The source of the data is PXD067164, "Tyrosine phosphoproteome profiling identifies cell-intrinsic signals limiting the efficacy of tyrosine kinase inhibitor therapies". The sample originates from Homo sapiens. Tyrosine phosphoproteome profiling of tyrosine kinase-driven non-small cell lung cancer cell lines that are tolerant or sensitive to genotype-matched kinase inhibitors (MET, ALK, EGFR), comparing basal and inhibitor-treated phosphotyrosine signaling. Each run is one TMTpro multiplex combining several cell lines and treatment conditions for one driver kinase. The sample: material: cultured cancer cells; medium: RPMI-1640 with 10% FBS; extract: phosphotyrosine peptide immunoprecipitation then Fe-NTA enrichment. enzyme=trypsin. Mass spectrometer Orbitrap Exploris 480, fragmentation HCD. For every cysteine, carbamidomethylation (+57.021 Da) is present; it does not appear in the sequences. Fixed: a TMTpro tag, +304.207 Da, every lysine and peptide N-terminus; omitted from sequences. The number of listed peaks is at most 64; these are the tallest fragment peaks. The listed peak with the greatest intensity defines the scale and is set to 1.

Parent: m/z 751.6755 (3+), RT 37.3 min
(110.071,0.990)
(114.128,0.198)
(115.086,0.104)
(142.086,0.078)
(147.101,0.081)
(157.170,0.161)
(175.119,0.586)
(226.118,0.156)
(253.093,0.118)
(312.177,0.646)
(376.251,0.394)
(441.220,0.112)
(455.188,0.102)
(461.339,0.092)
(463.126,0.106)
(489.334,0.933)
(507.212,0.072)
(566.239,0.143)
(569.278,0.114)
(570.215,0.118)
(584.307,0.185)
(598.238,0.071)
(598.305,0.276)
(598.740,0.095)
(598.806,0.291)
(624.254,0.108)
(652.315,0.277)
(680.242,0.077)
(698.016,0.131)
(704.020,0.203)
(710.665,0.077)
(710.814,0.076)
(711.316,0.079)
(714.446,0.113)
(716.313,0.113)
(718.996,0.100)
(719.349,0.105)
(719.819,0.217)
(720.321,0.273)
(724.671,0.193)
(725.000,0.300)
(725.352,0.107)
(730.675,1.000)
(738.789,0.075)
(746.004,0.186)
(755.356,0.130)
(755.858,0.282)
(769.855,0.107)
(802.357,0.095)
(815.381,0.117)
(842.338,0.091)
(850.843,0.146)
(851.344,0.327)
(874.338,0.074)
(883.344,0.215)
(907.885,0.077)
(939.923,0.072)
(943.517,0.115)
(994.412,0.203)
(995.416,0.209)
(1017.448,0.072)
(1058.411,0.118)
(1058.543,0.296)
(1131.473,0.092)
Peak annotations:
m/z 110.071: imm(H)
m/z 175.119: y1
m/z 226.118: int PQ
m/z 253.093: int DH
m/z 312.177: y2
m/z 376.251: b1
m/z 441.220: y3
m/z 455.188: int PQND
m/z 461.339: a2
m/z 489.334: b2
m/z 566.239: y8-CH4SO++
m/z 569.278: y4
m/z 570.215: int PQNDD
m/z 598.238: y8++
m/z 598.305: b8++
m/z 598.740: y8++ isotope
m/z 598.806: b8++ isotope
m/z 652.315: y5-CH4SO
m/z 710.814: b9-H2O++
m/z 711.316: b9-H2O++ isotope
m/z 714.446: b4
m/z 716.313: y5
m/z 719.819: b9++
m/z 720.321: b9++ isotope
m/z 746.004: prec-NH3+++
m/z 815.381: y6
m/z 943.517: b6
m/z 994.412: y7-CH4SO
m/z 995.416: y7-CH4SO isotope
m/z 1058.411: y7
m/z 1058.543: b7
m/z 1131.473: y8-CH4SO
Top candidate: ALPQNDDHY[+79.9663]VM[+15.9949]QEHR (99%)
Elemental formula: C86[13C]7H143N26[15N]2O33PS
Theoretical neutral mass: 2252.0006 Da
Precursor error: +1.8 ppm
Explained intensity: 60%
Source protein: Activated CDC42 kinase 1 (TNK2, Q07912)
Position in protein: 276-290
Residues whose order the peaks leave open: P3-Q4, N5-D6